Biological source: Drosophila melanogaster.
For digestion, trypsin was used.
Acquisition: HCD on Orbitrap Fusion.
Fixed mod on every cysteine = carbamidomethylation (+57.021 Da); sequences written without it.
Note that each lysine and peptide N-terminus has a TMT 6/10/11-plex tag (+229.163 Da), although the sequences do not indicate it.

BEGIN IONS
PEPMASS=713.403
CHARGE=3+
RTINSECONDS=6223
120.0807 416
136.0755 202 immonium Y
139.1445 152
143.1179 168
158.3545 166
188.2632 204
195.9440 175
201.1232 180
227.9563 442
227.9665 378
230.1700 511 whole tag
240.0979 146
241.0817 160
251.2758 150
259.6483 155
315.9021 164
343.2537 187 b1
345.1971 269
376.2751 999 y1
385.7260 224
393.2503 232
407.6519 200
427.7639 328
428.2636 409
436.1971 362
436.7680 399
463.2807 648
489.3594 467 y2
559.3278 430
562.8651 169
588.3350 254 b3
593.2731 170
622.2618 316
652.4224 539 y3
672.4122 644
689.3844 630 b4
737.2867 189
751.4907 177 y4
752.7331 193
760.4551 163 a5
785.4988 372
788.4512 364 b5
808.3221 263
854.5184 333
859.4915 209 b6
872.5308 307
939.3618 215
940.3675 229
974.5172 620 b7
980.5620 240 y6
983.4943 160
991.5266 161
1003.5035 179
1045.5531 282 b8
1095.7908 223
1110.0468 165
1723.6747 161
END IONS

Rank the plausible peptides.
IMNTVADALNDVYLK (prob. 99%)

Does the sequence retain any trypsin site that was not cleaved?
None present.

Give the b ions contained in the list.
b1, b3, b4, b5, b6, b7 and b8.

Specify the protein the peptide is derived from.
LD21067p (PAPLA1, Q9VLS7), residues 1652 to 1666.